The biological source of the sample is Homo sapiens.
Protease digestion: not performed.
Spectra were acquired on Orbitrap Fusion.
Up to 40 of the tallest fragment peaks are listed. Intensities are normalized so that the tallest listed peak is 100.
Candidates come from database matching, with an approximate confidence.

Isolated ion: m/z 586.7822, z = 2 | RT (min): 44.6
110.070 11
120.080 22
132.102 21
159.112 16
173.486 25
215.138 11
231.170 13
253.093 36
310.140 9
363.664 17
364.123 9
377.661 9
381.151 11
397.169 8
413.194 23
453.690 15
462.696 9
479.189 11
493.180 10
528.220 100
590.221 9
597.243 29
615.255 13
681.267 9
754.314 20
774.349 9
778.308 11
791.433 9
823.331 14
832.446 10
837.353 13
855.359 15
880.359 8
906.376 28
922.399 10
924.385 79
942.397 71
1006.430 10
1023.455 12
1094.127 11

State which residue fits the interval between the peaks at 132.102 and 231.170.
Observed 99.068, residue mass 99.068, matched to valine (V).

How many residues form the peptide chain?
Its length is 10 residues.

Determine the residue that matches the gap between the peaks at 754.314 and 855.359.
The match is threonine (T): gap 101.045, residue mass 101.048.

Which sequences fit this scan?
* FQHDPETSVL: 0.99

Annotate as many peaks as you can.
[(528.220, "b4+"), (924.385, "b8-H2O+"), (942.397, "b8+"), (253.093, "int. HD"), (413.194, "b3+"), (120.080, "immonium F"), (132.102, "y1+"), (754.314, "b6+"), (855.359, "b7+"), (231.170, "y2+"), (837.353, "b7-H2O+"), (1023.455, "b9-H2O+"), (479.189, "int. HDPE"), (381.151, "int. QHD"), (110.070, "immonium H"), (462.696, "b8-H2O++"), (377.661, "b6++")]